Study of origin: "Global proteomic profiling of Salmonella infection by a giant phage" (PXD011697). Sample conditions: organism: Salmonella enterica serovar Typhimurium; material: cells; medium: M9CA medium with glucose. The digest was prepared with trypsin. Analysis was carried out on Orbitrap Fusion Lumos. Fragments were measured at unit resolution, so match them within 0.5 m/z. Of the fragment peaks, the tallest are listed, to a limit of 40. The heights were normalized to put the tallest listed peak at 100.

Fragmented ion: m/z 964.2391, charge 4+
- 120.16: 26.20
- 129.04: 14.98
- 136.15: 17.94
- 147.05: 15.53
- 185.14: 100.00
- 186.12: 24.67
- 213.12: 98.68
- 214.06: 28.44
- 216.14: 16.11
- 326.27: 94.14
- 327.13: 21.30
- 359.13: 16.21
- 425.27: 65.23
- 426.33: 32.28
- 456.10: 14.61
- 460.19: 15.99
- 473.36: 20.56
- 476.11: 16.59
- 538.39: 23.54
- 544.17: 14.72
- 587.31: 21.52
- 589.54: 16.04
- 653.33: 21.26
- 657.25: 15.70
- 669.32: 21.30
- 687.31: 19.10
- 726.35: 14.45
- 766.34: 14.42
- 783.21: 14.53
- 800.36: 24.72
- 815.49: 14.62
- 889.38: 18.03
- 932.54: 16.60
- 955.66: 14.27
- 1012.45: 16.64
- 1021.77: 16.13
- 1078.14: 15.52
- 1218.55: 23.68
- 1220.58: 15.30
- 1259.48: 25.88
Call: [Acetyl]-AVIVLDENDNVIFSQLVDEITHEPDYDAALNVLK
Conf.: tentative
Observed mass: 3852.927 Da
Peak assignments: 147.05 (y1), 359.13 (y3), 473.36 (y4), 657.25 (y6), 1218.55 (y11), 1021.77 (y18++), 1078.14 (y19++), 1259.48 (y22++), 213.12 (b2), 326.27 (b3), 425.27 (b4), 538.39 (b5), 653.33 (b6), 129.04 (y1-H2O), 1012.45 (y18-H2O++), 185.14 (a2), 120.16 (immonium F), 136.15 (immonium Y)